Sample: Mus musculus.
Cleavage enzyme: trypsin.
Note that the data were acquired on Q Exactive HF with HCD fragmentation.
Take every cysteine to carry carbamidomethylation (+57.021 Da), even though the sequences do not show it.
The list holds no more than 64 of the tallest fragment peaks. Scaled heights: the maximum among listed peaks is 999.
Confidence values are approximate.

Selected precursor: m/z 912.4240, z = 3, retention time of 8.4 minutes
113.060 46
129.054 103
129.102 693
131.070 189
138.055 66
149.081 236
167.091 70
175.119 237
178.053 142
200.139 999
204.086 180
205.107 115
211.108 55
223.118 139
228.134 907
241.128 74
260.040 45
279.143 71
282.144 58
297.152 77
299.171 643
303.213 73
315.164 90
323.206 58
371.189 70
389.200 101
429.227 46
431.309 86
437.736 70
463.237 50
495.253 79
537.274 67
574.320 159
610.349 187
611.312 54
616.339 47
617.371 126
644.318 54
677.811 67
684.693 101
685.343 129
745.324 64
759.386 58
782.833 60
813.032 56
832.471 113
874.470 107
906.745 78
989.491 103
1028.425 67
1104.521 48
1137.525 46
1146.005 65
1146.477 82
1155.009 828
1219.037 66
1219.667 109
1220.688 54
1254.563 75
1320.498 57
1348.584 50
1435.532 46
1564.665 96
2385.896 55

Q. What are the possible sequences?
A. NLAKPGVTSTSDSEDEDDQEGEKKR
Confidence in the match: 0.99
Not ruled out: none

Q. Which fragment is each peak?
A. a2 (200.139), b2 (228.134), y21++ (1155.009), b3 (299.171), y1 (175.119), b14-H2O++ (685.343), y5 (617.371), y7 (874.470), y8 (989.491), internal-VTST (389.200), y13 (1564.665), internal-GEK (315.164), y3 (431.309), y21-NH3++ (1146.477), y8++ (495.253), precursor-NH3+++ (906.745), internal-GEK-H2O (297.152), y23++ (1254.563), y2 (303.213), y7++ (437.736), y18++ (1028.425), y22++ (1219.037), y21-H2O++ (1146.005), y13++ (782.833), b3-NH3 (282.144), y22+++ (813.032), b2-NH3 (211.108), y11 (1348.584), y9 (1104.521), y7-NH3++ (429.227)